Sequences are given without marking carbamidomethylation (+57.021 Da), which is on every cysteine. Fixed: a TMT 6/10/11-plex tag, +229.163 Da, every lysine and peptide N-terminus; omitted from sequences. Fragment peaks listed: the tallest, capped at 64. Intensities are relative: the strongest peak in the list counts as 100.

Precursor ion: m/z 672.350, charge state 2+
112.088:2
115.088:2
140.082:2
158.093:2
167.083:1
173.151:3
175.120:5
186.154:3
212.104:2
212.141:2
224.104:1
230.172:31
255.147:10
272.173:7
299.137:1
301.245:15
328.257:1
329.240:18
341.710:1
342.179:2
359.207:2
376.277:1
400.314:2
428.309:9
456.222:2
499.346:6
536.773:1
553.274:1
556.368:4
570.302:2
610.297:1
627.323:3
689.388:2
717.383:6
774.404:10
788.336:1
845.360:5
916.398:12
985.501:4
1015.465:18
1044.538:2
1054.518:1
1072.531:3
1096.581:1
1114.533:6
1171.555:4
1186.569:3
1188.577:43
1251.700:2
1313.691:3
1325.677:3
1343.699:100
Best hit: unassigned
Observed mass: 1342.685 Da

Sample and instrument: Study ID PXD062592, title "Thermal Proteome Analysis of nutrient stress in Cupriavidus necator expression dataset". The sample was sourced from Cupriavidus necator H16. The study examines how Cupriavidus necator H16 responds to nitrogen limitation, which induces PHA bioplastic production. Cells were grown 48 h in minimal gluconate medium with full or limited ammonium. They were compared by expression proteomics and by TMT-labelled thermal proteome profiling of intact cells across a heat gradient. Conditions of this sample: strain: H16; material: cells. Digestion was done with trypsin. Note that the instrument was Q Exactive. The software merged each recognised isotope cluster into one peak at charge 1.